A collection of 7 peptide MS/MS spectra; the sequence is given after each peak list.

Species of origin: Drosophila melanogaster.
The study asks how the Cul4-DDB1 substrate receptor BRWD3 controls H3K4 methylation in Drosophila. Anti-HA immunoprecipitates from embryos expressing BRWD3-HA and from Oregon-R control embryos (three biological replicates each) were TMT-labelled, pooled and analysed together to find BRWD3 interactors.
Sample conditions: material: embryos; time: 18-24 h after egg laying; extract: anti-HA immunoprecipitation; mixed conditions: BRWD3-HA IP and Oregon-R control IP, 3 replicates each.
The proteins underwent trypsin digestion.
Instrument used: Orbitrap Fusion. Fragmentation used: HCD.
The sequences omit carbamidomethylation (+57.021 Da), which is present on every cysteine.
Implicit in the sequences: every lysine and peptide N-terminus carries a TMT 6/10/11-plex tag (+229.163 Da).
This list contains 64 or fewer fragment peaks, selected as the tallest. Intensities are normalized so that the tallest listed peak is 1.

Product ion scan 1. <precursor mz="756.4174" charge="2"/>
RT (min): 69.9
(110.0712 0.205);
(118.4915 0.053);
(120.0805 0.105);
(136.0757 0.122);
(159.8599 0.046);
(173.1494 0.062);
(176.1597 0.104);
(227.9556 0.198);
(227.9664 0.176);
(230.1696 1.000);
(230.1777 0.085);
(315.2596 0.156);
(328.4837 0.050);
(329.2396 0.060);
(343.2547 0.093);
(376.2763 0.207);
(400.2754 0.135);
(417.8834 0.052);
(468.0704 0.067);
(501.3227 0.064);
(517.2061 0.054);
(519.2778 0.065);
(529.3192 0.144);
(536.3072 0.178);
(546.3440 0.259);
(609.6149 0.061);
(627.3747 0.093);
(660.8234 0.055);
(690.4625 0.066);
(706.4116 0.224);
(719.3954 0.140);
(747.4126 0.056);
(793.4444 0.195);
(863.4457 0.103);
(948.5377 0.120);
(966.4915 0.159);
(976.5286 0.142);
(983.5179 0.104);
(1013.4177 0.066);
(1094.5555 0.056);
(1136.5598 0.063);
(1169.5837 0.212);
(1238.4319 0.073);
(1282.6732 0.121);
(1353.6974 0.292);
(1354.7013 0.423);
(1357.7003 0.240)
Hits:
* LGEW(kyn)SGLCK: 90%
Intensity explained: 53%
Stretches of unproven order: none
Matched peaks: 230.1696 = cleaved tag | 315.2596 = a1 | 343.2547 = b1 | 376.2763 = y1 | 400.2754 = b2 | 501.3227 = a3 | 519.2778 = y2-NH3 | 529.3192 = b3 | 536.3072 = y2 | 706.4116 = y4 | 719.3954 = b4 | 747.4126 = parent-H2O 2+ | 793.4444 = y5 | 863.4457 = b6 | 948.5377 = a7 | 966.4915 = y6-NH3 | 976.5286 = b7 | 983.5179 = y6 | 1094.5555 = y7-H2O | 1136.5598 = b8 | 1169.5837 = y8

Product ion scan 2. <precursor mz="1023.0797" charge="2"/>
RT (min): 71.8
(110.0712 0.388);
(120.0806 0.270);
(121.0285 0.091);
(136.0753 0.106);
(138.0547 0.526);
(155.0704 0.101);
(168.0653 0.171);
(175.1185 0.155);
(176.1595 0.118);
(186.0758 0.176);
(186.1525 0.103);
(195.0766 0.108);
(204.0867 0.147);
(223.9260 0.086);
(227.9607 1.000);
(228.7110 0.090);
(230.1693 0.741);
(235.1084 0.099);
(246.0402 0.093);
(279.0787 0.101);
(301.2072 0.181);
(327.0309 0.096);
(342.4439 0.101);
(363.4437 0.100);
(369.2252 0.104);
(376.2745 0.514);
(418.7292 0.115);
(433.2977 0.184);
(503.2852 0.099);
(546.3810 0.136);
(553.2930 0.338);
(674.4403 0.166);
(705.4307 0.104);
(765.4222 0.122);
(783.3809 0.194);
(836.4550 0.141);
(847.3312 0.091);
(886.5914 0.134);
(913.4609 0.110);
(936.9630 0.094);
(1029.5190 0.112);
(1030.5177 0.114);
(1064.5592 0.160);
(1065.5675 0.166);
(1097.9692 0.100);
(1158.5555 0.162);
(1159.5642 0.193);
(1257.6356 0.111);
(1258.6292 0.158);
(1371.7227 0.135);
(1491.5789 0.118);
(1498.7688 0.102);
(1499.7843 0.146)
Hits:
* AHDTEFVEVIQLGK selected as M+1: 99%
Intensity explained: 45%
Stretches of unproven order: H2-D3, T4-E5, F6-V7
Matched peaks: 110.0712 = imm(H) | 120.0806 = imm(F) | 230.1693 = cleaved tag | 301.2072 = b1 | 376.2745 = y1 | 433.2977 = y2 | 546.3810 = y3 | 553.2930 = b3 | 674.4403 = y4 | 783.3809 = b5 | 886.5914 = y6 | 1029.5190 = b7 | 1030.5177 = b7 13C | 1158.5555 = b8 | 1159.5642 = b8 13C | 1257.6356 = b9 | 1258.6292 = b9 13C | 1498.7688 = b11 | 1499.7843 = b11 13C

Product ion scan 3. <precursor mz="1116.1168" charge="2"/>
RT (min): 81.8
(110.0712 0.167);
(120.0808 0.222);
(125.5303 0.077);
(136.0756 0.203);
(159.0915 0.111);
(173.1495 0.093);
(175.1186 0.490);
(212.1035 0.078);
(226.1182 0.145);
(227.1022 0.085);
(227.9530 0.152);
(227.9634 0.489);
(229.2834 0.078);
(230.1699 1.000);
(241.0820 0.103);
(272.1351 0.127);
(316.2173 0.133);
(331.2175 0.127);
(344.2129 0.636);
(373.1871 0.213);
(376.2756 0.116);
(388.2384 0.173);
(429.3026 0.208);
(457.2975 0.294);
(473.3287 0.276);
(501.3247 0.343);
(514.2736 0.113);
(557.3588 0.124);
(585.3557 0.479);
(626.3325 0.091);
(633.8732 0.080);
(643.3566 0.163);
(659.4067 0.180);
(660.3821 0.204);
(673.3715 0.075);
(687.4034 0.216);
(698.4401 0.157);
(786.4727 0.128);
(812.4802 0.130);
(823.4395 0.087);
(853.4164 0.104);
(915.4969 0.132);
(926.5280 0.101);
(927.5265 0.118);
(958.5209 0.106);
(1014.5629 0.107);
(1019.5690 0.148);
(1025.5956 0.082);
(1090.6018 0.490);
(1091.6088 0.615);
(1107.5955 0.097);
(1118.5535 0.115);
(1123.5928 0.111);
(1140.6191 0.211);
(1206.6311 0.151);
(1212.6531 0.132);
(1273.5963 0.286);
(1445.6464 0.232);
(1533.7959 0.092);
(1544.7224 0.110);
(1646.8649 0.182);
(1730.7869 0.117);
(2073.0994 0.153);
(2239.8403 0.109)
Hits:
* NLQLNNVDAPVYPQFLR selected as M+1: 99%
Intensity explained: 53%
Stretches of unproven order: P10-V11, P13-L16
Matched peaks: 120.0808 = imm(F) | 136.0756 = imm(Y) | 175.1186 = y1 | 230.1699 = cleaved tag | 316.2173 = a1 | 344.2129 = b1 | 373.1871 = int PQF | 429.3026 = a2 | 457.2975 = b2 | 557.3588 = a3 | 585.3557 = b3 | 643.3566 = y5-NH3 | 660.3821 = y5 | 698.4401 = b4 | 812.4802 = b5 | 823.4395 = y6 | 926.5280 = b6 | 927.5265 = b6 13C | 1019.5690 = y8 | 1025.5956 = b7 | 1090.6018 = y9 | 1091.6088 = y9 13C | 1123.5928 = b8-NH3 | 1140.6191 = b8

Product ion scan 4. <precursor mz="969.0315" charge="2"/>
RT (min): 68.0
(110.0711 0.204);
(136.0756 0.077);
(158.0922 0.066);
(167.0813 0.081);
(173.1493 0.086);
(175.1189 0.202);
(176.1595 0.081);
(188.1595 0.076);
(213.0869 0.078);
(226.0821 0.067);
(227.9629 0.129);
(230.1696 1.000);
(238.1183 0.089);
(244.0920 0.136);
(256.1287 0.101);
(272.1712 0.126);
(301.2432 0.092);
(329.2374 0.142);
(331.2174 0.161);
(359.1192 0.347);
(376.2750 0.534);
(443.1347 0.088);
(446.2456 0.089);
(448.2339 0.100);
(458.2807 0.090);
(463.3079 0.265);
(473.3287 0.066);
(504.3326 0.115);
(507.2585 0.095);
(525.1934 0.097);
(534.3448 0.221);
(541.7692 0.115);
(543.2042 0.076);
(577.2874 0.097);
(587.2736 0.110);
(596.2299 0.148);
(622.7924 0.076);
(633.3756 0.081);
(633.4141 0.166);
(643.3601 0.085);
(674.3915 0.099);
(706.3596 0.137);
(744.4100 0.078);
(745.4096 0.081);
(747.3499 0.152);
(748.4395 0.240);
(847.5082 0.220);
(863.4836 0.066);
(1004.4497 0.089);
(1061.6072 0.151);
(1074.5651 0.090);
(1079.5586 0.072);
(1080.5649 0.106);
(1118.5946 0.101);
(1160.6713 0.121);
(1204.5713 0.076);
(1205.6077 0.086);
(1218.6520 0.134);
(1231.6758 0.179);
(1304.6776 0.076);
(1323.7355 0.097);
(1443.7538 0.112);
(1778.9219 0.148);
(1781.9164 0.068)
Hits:
* VEGQTLSEMVEQK selected as M+1: 99%
Intensity explained: 29%
Stretches of unproven order: G3-Q4, S7-E8, M9-V10
Matched peaks: 230.1696 = cleaved tag | 301.2432 = a1 | 329.2374 = b1 | 376.2750 = y1 | 458.2807 = b2 | 504.3326 = y2 | 633.3756 = y3 | 643.3601 = b4 | 744.4100 = b5 | 745.4096 = b5 13C | 863.4836 = y5 | 1079.5586 = y7 | 1080.5649 = y7 13C

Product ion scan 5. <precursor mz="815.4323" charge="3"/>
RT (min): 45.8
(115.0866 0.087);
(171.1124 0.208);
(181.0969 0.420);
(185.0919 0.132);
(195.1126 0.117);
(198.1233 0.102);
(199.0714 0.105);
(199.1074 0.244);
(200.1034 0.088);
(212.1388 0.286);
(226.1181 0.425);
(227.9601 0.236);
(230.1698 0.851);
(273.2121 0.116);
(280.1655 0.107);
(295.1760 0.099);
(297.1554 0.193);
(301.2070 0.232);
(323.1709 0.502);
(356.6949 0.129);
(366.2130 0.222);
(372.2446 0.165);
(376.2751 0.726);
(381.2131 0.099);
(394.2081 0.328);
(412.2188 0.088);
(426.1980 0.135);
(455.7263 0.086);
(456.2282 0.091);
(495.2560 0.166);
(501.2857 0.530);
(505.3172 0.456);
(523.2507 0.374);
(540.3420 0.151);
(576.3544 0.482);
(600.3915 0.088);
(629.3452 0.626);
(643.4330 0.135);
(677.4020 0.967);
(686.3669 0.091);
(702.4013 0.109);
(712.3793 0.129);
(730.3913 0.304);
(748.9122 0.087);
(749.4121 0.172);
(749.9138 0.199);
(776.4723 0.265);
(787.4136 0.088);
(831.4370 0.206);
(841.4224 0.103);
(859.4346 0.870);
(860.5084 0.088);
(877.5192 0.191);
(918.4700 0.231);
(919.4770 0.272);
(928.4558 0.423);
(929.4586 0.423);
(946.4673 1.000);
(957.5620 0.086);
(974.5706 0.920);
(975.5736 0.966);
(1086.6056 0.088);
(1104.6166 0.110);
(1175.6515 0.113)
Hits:
* AAEQTESPPQAEPTVTAEK selected as M+2: 99%
Intensity explained: 85%
Stretches of unproven order: P8-E12
Matched peaks: 171.1124 = int PT-CO | 181.0969 = int PT-H2O | 185.0919 = int SP | 195.1126 = int PP | 198.1233 = int PQ-CO | 199.1074 = int PT | 200.1034 = int QA | 226.1181 = int PQ | 230.1698 = cleaved tag | 273.2121 = a1 | 280.1655 = y3-NH3 2+ | 297.1554 = int PQA | 301.2070 = b1 | 323.1709 = int PPQ | 372.2446 = b2 | 376.2751 = y1 | 394.2081 = int PPQA | 426.1980 = int PQAE | 501.2857 = b3 | 505.3172 = y2 | 523.2507 = int PPQAE | 576.3544 = y3 | 629.3452 = b4 | 677.4020 = y4 | 702.4013 = a5 | 712.3793 = b5-H2O | 730.3913 = b5 | 748.9122 = y12 2+ | 749.4121 = y12 2+ 13C | 749.9138 = y12 2+ 13C2 | 776.4723 = y5 | 831.4370 = a6 | 841.4224 = b6-H2O | 859.4346 = b6 | 877.5192 = y6 | 918.4700 = a7 | 919.4770 = a7 13C | 928.4558 = b7-H2O | 929.4586 = b7-H2O 13C | 946.4673 = b7 | 974.5706 = y7 | 975.5736 = y7 13C

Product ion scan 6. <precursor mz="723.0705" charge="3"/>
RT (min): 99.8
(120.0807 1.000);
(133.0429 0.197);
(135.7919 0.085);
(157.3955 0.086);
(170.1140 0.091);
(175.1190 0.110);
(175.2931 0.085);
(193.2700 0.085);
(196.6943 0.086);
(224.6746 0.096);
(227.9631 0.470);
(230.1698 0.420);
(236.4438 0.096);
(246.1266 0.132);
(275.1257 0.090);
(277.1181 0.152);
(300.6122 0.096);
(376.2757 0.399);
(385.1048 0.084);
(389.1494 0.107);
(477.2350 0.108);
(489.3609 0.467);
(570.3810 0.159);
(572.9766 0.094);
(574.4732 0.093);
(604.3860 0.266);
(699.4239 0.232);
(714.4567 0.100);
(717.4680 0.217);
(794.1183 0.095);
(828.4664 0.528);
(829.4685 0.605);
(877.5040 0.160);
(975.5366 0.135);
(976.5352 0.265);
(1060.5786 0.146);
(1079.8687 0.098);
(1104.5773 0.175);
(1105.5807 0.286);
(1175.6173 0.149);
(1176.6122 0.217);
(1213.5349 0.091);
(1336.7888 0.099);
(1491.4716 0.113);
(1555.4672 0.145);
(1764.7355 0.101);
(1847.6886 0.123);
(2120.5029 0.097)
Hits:
* LNLEEFEALCLDLK selected as M+2: 99%
Intensity explained: 66%
Stretches of unproven order: L1-L3
Matched peaks: 120.0807 = imm(F) | 133.0429 = imm(C(cam)) | 230.1698 = cleaved tag | 277.1181 = int EF | 376.2757 = y1 | 389.1494 = int CLD | 489.3609 = y2 | 570.3810 = b3 | 604.3860 = y3 | 699.4239 = b4 | 717.4680 = y4 | 828.4664 = b5 | 829.4685 = b5 13C | 877.5040 = y5 | 975.5366 = b6 | 976.5352 = b6 13C | 1104.5773 = b7 | 1105.5807 = b7 13C | 1175.6173 = b8 | 1176.6122 = b8 13C

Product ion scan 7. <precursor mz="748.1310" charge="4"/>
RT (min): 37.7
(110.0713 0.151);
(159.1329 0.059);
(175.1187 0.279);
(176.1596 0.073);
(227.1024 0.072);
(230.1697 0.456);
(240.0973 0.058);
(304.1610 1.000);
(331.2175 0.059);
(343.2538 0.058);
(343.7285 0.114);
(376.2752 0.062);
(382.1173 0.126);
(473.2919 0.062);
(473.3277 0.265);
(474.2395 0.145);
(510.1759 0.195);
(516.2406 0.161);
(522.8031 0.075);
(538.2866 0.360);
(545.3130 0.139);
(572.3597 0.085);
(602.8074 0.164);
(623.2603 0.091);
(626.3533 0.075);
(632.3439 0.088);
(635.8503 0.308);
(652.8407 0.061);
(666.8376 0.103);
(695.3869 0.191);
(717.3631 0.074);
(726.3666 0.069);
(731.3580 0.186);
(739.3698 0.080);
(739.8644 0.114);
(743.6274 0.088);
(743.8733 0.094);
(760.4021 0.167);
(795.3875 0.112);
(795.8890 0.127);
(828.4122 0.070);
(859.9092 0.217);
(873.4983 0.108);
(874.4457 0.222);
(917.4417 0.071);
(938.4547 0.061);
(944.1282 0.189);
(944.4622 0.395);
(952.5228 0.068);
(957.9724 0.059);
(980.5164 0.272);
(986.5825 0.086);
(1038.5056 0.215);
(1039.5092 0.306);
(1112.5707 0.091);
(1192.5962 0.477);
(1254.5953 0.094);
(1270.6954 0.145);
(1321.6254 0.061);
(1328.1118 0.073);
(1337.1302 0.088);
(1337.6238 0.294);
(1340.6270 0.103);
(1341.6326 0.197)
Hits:
* EDKEDEQEQEPEQTEGRPK selected as M+1: 99%
Intensity explained: 31%
Stretches of unproven order: E1-D2, K3-D5, P11-E12, Q13-E15, G16-R17
Matched peaks: 230.1697 = cleaved tag | 331.2175 = a1 | 343.7285 = y4 2+ | 376.2752 = y1 | 473.3277 = y2 | 474.2395 = b2 | 522.8031 = y7 2+ | 538.2866 = b5 2+ | 602.8074 = b6 2+ | 635.8503 = y9 2+ | 666.8376 = b7 2+ | 717.3631 = int DKED | 731.3580 = b8 2+ | 743.6274 = parent-NH3 4+ | 743.8733 = parent-NH3 4+ 13C | 795.3875 = b9 2+ | 795.8890 = b9 2+ 13C | 859.9092 = b10 2+ | 1270.6954 = y9